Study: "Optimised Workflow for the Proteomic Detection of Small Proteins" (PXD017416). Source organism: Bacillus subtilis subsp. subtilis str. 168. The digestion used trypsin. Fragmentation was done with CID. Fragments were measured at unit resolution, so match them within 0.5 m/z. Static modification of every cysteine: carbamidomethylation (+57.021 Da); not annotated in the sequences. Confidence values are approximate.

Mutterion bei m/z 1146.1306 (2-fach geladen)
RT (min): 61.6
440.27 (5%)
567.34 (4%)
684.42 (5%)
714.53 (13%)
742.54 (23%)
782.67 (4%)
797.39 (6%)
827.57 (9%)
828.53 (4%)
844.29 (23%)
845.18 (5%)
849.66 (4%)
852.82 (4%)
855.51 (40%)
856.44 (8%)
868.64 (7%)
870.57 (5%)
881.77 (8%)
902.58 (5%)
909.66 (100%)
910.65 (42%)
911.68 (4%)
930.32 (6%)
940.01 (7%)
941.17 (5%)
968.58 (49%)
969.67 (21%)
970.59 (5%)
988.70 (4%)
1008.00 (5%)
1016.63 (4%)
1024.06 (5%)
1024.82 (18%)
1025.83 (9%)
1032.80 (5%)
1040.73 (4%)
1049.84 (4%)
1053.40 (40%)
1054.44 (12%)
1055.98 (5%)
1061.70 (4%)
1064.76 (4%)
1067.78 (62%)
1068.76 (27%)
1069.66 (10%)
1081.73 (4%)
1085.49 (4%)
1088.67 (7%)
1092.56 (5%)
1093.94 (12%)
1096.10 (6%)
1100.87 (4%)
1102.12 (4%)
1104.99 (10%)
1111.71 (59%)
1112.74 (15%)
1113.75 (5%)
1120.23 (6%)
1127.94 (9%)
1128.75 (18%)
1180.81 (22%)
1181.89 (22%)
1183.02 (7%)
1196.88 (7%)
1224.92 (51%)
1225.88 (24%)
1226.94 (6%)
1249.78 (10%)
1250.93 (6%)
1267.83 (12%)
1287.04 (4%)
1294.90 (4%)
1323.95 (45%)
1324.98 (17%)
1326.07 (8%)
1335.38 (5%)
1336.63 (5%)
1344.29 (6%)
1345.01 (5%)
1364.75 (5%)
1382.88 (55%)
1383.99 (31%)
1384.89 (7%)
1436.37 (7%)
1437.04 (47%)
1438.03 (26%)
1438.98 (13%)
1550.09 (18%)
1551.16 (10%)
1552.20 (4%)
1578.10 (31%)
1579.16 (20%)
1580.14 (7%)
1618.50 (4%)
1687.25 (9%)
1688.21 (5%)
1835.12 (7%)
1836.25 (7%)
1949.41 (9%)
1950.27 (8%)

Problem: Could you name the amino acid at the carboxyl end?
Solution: K, that is, lysine.

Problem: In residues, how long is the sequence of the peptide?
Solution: It has 21 residues.

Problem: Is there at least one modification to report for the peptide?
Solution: None to report.

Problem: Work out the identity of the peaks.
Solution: 909.66 [y8+]; 1024.82 [y9+ +D]; 1111.71 [y10+ +S]; 1224.92 [y11+ +L]; 1323.95 [y12+ +V]; 1437.04 [y13+ +L]; 1550.09 [y14+ +L]; 1687.25 [y15+ +H]; 844.29 [y15++]; 1053.40 [y19++]; 742.54 [b7+]; 855.51 [b8+ +L]; 968.58 [b9+ +L]; 1067.78 [b10+ +V]; 1180.81 [b11+ +L]; 1267.83 [b12+ +S]; 1382.88 [b13+ +D]; 1835.12 [b17+]; 1049.84 [b10-H2O+]; 1249.78 [b12-H2O+]; 714.53 [a7+]; 827.57 [a8+]; 856.44 [b8+ M+1]; 910.65 [y8+ M+1]; 969.67 [b9+ M+1]; 1025.83 [y9+ M+1]; 1068.76 [b10+ M+1]; 1112.74 [y10+ M+1]; 1225.88 [y11+ M+1]; 1250.93 [b12-H2O+ M+1]; 1324.98 [y12+ M+1]; 1383.99 [b13+ M+1]; 1438.03 [y13+ M+1]; 1551.16 [y14+ M+1]; 1688.21 [y15+ M+1]; 1836.25 [b17+ M+1]

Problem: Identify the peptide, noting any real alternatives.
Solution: ADIFSAHLLVLSDPELLNPVK
Posterior probability: 0.99

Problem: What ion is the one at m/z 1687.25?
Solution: The ion y15+ accounts for m/z 1687.25: the last 15 residues (HLLVLSDPELLNPVK), charge 1+.

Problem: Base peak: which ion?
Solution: m/z 909.66 = y8+; the last 8 residues (PELLNPVK), charge 1+.

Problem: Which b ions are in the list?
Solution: b7, b8, b9, b10, b11, b12, b13 and b17.

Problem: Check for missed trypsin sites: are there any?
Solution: Missed cleavages: none.